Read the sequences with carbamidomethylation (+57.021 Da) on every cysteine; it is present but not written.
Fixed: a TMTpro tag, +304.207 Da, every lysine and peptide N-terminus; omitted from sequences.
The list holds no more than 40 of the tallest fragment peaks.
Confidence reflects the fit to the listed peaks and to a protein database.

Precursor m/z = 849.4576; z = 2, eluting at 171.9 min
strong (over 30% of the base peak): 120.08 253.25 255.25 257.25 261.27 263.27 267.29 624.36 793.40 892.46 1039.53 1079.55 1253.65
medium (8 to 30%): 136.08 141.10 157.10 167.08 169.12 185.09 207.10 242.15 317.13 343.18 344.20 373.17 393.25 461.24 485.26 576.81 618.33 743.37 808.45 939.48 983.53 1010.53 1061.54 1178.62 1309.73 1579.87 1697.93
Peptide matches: {"FTAPSMASVLEQL": "fair, 80%"}
Peaks accounted for: b3 (624.36), b5 (808.45), b6 (939.48), b7 (1010.53), b10 (1309.73), y2-H2O (242.15), y4-NH3 (485.26), b8-H2O (1079.55), b9-H2O (1178.62), imm F (120.08)

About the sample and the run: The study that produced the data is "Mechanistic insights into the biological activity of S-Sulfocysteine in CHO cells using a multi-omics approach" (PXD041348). The sample is from Cricetulus griseus. Recorded for this sample: run type: fraction series; strain: CHO-K1 GS; material: cells; extract: tryptic peptides, high pH reversed-phase fraction; fraction: fraction 3. Enzyme used for proteolysis: trypsin. Acquisition instrument: timsTOF Pro.